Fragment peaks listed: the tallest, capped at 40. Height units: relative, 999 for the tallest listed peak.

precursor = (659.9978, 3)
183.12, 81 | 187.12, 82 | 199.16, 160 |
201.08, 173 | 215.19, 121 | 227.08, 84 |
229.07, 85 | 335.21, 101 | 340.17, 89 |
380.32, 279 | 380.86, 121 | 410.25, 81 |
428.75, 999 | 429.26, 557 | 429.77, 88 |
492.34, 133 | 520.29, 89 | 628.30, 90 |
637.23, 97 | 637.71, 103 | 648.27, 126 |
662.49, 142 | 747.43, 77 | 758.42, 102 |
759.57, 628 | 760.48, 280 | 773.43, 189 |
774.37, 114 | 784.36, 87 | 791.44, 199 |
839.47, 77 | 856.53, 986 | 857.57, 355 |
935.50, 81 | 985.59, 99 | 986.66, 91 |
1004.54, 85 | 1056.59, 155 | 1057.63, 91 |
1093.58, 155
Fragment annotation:
a2 201.08
y2-NH3 215.19
b2 229.07
b3-H2O 340.17
y7++ 380.32
y8++ 428.75
y4 492.34
b6 628.30
y6 662.49
y7 759.57
y7 isotope 760.48
b7-H2O 773.43
b7 791.44
y8-NH3 839.47
y8 856.53
y8 isotope 857.57
y9 985.59
y10 1056.59
y10 isotope 1057.63
Candidate: EVEVGNYMAEPPGIFIGR [secure, 99%]
Mods: none
Theoretical neutral mass: 1976.9666 Da
Precursor mass error: +2.5 ppm
Explained intensity: 67%
Cleavages seen: 9 of 17

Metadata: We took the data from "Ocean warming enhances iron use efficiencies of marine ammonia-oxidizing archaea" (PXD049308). The sample analysed here came from Nitrosopumilus maritimus SCM1. Digestion protease: trypsin. Which instrument? Orbitrap Fusion. The fragment scans are low resolution (about ±0.5 m/z).